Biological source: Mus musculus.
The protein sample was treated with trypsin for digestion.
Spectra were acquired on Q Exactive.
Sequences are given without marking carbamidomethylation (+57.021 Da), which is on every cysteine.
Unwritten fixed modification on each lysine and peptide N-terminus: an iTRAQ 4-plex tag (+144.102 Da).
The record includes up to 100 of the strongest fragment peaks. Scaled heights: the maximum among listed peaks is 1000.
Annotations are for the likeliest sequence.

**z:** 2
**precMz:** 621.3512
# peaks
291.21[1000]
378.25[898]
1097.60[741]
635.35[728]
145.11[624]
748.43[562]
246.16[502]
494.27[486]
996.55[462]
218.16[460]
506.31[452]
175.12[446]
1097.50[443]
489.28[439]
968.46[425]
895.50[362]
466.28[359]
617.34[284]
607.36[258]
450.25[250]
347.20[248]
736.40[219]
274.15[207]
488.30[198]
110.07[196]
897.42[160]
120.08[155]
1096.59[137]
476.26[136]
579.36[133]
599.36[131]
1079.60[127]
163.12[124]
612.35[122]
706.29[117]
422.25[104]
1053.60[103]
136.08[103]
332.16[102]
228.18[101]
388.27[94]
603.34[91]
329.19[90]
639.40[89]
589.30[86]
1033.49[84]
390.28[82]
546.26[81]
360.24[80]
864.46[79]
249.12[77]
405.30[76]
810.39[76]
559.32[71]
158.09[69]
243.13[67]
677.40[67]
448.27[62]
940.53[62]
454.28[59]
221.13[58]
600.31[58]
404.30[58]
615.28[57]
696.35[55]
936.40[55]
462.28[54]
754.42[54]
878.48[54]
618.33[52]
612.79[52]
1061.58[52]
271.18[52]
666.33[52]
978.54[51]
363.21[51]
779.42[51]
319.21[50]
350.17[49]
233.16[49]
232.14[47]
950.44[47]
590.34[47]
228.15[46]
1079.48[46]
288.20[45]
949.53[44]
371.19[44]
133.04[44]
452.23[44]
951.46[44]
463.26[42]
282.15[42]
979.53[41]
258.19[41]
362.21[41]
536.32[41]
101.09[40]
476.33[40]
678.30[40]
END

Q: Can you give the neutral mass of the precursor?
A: 1240.688 Da, found by subtracting 1.00728 from the m/z and multiplying the difference by 2.

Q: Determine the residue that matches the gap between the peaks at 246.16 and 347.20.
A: Gap of 101.04 observed, consistent with residue mass 101.05 for threonine (T).

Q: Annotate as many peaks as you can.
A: 291.21 y1 +K, 378.25 y2 +S, 506.31 y3 +Q, 635.35 y4 +E, 748.43 y5 +L, 895.50 y6 +F, 996.55 y7 +T, 246.16 b1 +T, 347.20 b2 +T, 494.27 b3 +F, 607.36 b4 +L, 736.40 b5 +E, 864.46 b6 +Q, 360.24 y2-H2O, 488.30 y3-H2O, 489.28 y3-NH3, 617.34 y4-H2O, 618.33 y4-NH3, 878.48 y6-NH3, 978.54 y7-H2O, 979.53 y7-NH3, 329.19 b2-H2O, 476.26 b3-H2O, 218.16 a1, 319.21 a2, 466.28 a3, 579.36 a4, 612.35 precursor-H2O++, 221.13 internal-TF-CO, 243.13 internal-LE, 249.12 internal-TF, 362.21 internal-TFL, 371.19 internal-LEQ, 120.08 immonium F, 145.11 cleaved tag

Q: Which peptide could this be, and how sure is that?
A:
1) TTFLEQSK, confident, 99%

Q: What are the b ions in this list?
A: b1, b2, b3, b4, b5 and b6.

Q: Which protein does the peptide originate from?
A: ADP-ribosylation factor-related protein 1 (Arfrp1, Q8BXL7), residues 31 to 38.

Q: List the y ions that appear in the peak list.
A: y1, y2, y3, y4, y5, y6 and y7.